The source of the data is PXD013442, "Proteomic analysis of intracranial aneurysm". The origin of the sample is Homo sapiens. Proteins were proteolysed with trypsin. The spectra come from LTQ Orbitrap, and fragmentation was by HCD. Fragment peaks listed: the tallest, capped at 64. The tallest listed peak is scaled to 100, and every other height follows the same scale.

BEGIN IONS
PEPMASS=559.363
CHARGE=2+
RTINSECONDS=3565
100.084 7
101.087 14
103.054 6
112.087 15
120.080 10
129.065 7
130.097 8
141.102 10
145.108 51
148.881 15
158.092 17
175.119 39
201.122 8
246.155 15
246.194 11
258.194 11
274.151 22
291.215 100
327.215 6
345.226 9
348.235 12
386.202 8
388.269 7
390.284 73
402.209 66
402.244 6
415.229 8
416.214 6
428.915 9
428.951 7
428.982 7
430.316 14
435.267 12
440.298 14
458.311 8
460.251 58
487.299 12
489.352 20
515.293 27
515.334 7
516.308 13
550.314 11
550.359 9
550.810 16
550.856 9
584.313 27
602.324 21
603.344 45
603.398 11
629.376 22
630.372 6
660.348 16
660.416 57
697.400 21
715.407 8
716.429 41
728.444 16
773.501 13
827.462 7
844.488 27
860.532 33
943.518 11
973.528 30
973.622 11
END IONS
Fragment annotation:
291.215 y1+
390.284 y2+
660.416 y5+
145.108 cleaved tag
860.532 y7+
629.376 b5+
489.352 y3+
728.444 b6+
430.316 a3+
440.298 b3-H2O+
773.501 y6+
603.398 y4+
258.194 b1+
550.856 prec-NH3++
345.226 b2+
550.359 prec-H2O++
458.311 b3+
515.334 b4+
327.215 b2-H2O+
Interpretation: [iTRAQ4plex]-ISIGNVVK[iTRAQ4plex] (0.99)
Chemical formula: C45[13C]6H92N12[15N]2O13 | Cleavages seen: 7 of 7 | Protein: Talin-1 (TLN1, Q9Y490) | Taxon: Homo sapiens | Observed mass: 1116.711 Da | Residues the ladder does not order: none